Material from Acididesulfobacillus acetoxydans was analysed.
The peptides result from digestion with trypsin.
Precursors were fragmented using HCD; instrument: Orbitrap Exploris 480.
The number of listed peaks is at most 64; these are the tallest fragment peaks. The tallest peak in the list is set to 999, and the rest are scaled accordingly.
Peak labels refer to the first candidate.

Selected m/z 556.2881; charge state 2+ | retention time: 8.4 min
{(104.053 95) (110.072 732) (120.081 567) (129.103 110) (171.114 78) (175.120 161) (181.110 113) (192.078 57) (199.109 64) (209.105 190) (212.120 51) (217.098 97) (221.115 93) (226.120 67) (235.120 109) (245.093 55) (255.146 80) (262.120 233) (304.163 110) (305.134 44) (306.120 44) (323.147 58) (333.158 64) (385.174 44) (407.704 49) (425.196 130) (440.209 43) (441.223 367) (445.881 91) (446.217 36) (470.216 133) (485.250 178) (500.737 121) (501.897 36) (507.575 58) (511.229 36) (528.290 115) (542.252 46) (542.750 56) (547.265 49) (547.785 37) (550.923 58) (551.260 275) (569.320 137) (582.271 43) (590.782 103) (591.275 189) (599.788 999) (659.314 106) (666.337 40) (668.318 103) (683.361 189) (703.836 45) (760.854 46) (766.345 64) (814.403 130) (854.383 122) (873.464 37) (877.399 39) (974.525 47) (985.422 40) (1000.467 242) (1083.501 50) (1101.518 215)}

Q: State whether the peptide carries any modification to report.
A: No modification to report.

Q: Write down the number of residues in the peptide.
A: 9 residues.

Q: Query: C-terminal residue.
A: Arginine (R)

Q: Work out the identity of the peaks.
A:
110.072,immonium H
120.081,immonium F
175.120,y1
659.314,y5
873.464,y7
974.525,y8

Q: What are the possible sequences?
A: HTTIHEAFR
How sure: 95%

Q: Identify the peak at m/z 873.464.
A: The peak at m/z 873.464 belongs to y7, i.e. the last 7 residues (TIHEAFR), charge 1+.

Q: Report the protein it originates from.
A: Cell division protein FtsZ (ftsZ, A0A8S0WHS3), residues 176 to 184.

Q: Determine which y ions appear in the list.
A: y1, y5, y7 and y8.

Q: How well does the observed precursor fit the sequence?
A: The theoretical m/z is 556.2858, which gives an error of +4.1 ppm.